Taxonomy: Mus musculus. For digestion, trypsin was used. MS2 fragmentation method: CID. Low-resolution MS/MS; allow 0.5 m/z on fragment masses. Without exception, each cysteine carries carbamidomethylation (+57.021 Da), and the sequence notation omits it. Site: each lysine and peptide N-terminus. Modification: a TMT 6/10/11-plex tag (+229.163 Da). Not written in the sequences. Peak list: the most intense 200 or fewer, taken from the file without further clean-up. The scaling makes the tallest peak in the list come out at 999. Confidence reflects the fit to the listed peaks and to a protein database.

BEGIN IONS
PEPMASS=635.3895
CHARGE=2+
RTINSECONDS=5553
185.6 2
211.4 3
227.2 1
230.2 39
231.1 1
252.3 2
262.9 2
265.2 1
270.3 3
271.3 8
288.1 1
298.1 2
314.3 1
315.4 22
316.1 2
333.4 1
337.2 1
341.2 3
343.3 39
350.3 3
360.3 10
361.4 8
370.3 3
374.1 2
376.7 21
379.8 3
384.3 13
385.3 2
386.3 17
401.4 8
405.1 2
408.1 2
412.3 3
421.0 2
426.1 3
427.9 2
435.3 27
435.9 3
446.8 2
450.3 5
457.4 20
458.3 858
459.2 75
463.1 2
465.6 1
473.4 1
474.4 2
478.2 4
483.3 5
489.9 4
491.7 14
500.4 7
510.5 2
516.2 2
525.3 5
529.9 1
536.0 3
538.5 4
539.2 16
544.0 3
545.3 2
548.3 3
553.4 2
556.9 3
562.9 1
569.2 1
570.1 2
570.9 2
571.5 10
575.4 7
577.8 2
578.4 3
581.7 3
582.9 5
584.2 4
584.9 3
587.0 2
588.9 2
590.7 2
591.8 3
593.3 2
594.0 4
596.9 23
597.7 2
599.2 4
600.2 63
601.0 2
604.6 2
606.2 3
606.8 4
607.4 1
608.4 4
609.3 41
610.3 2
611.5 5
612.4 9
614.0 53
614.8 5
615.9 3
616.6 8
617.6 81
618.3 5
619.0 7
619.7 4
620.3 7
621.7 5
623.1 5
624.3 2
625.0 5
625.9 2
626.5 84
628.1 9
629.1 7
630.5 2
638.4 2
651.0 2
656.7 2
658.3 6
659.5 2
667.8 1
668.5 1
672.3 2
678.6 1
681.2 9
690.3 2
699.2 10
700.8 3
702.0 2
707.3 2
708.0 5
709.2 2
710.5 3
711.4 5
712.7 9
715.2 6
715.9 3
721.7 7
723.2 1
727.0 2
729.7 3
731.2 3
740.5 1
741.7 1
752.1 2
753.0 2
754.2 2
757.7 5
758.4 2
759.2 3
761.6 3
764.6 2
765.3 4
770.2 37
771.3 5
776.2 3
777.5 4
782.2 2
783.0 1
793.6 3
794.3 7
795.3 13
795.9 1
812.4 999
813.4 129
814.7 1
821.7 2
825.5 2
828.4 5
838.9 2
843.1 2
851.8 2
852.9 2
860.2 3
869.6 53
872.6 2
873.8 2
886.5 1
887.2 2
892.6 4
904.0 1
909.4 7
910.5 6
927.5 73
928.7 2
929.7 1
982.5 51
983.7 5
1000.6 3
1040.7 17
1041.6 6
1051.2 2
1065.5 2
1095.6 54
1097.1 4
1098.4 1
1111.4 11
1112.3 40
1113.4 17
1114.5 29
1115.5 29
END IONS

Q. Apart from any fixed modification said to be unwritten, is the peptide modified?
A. No reportable modification.

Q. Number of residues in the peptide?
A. Residue count: 10.

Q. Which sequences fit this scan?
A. LDPGSAVLLR
P(correct): 99%

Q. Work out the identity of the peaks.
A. 812.4 = y8, 458.3 = b2, 813.4 = y8 M+1, 626.5 = p-H2O(2+), 459.2 = b2 M+1, 927.5 = y9, 1095.6 = b9, 869.6 = b7, 982.5 = b8, 343.3 = b1, 770.2 = b6, 315.4 = a1, 771.3 = b6 M+1, 928.7 = y9 M+1

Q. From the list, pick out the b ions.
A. b1, b2, b6, b7, b8 and b9.

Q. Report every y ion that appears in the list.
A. y8 and y9.

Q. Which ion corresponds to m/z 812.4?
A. The ion y8 gives the peak at m/z 812.4; it corresponds to the last 8 residues (PGSAVLLR), charge 1+.

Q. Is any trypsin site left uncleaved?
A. No, none.